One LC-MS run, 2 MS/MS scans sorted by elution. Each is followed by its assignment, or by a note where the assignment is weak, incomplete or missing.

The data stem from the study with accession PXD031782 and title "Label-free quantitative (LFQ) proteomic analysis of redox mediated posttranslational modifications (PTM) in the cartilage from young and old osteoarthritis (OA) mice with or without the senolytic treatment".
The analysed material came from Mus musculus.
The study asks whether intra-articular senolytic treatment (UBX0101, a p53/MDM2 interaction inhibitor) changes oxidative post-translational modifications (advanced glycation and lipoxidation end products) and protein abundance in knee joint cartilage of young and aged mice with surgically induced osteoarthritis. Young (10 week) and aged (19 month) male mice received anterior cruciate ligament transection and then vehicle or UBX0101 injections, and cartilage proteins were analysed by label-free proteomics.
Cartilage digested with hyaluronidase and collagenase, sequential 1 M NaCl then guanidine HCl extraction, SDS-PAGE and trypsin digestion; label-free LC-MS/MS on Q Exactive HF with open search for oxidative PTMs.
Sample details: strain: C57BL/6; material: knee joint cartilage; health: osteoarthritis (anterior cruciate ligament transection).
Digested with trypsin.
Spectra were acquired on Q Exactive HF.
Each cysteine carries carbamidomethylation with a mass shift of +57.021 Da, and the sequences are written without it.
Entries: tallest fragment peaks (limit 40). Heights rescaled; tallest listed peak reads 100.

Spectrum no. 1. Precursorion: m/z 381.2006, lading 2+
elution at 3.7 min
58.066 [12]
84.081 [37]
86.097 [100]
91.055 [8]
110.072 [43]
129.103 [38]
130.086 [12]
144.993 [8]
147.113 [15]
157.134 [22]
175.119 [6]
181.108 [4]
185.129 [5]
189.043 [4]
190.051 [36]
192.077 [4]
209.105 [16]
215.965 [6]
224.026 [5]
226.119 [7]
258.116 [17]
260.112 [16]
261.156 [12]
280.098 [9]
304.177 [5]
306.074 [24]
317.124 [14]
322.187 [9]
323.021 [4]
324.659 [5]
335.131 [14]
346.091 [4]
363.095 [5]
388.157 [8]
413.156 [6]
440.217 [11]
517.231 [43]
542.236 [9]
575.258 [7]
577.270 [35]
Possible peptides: no reliable match
Measured neutral mass: 760.387 Da

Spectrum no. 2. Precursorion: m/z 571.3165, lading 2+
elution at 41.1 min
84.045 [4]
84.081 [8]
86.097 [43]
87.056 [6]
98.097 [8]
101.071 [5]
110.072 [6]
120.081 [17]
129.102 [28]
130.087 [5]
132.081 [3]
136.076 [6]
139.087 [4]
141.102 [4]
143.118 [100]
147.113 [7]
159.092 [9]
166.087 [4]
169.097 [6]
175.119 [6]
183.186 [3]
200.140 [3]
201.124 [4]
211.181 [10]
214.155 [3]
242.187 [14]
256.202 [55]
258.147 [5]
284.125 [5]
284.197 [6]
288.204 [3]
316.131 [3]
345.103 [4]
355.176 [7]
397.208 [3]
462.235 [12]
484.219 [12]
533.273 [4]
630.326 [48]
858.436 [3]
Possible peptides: unidentified
Measured neutral mass: 1140.618 Da